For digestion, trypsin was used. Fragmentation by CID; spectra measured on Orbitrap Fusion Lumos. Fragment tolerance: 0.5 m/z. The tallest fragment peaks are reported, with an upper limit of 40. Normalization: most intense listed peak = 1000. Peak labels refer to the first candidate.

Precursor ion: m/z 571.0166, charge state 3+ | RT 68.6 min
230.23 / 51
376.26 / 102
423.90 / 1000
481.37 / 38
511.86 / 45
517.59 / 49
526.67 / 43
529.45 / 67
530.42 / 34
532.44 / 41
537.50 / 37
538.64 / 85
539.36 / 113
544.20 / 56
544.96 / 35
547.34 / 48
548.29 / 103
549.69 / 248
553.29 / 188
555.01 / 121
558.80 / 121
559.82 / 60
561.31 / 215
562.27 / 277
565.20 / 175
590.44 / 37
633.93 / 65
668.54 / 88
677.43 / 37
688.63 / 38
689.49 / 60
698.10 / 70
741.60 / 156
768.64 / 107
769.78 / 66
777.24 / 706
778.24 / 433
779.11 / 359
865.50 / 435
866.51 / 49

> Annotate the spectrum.
376.26,y1 +K[+229.1629]
423.90,y3(2+) +LK[+229.1629]
555.01,y5(2+) +FD
590.44,y6(2+) +A
633.93,y7(2+) +S
698.10,y8(2+) +Q
532.44,b3 +[+229.1629]-SQS
865.50,b6 +AFD
668.54,b8(2+) +LK[+229.1629]
565.20,precursor-H2O(3+)
866.51,b6 isotope

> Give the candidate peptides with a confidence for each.
[+229.1629]-SQSAFDLK[+229.1629]K[+229.1629]
Posterior probability: 99%
Lower-ranked matches: none

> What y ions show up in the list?
y1, y3, y5, y6, y7 and y8.

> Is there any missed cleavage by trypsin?
Uncut after K8; total 1.